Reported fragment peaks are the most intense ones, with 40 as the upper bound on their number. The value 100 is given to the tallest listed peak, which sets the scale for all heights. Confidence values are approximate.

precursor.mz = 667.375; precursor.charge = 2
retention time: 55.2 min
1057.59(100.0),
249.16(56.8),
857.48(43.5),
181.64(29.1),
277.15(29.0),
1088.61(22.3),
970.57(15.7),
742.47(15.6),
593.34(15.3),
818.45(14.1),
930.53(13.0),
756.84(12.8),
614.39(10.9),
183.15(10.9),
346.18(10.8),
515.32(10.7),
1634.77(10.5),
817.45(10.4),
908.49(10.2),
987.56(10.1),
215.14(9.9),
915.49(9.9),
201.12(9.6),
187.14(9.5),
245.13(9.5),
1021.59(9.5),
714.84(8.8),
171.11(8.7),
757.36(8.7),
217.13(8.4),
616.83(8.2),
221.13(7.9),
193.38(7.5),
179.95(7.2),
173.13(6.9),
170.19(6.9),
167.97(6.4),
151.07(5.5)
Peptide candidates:
#1 YLSLDQVNLLR	firm
Modifications: none
Formula: C60H100N16O18
Calculated monoisotopic mass: 1332.7402 Da
Matched intensity: 52%
Cleavages seen: 6 of 10
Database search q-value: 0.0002
Taxon: Saccharomyces cerevisiae
Observed mass: 1332.735 Da
Peptide ends: one end was not made by the enzyme
Order not fixed by the main ion series: Y1-L2, N8-R11
Assigned peaks:
1057.59(100.0) y9,
249.16(56.8) a2,
857.48(43.5) y7,
181.64(29.1) unassigned,
277.15(29.0) b2,
1088.61(22.3) unassigned,
970.57(15.7) y8,
742.47(15.6) y6,
593.34(15.3) unassigned,
818.45(14.1) unassigned,
930.53(13.0) unassigned,
756.84(12.8) unassigned,
614.39(10.9) y5,
183.15(10.9) unassigned,
346.18(10.8) b3-H2O,
515.32(10.7) y4,
1634.77(10.5) unassigned,
817.45(10.4) unassigned,
908.49(10.2) unassigned,
987.56(10.1) unassigned,
215.14(9.9) unassigned,
915.49(9.9) unassigned,
201.12(9.6) internal LS,
187.14(9.5) unassigned,
245.13(9.5) unassigned,
1021.59(9.5) unassigned,
714.84(8.8) unassigned,
171.11(8.7) unassigned,
757.36(8.7) unassigned,
217.13(8.4) unassigned,
616.83(8.2) unassigned,
221.13(7.9) unassigned,
193.38(7.5) unassigned,
179.95(7.2) unassigned,
173.13(6.9) internal LS-CO,
170.19(6.9) unassigned,
167.97(6.4) unassigned,
151.07(5.5) unassigned

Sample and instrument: The sample was taken from Saccharomyces cerevisiae. Experimental condition: strain: BY4741; material: isolated vacuoles; genotype: wild type; time: stationary phase. enzyme=trypsin. Data were collected with HCD fragmentation on Orbitrap Eclipse.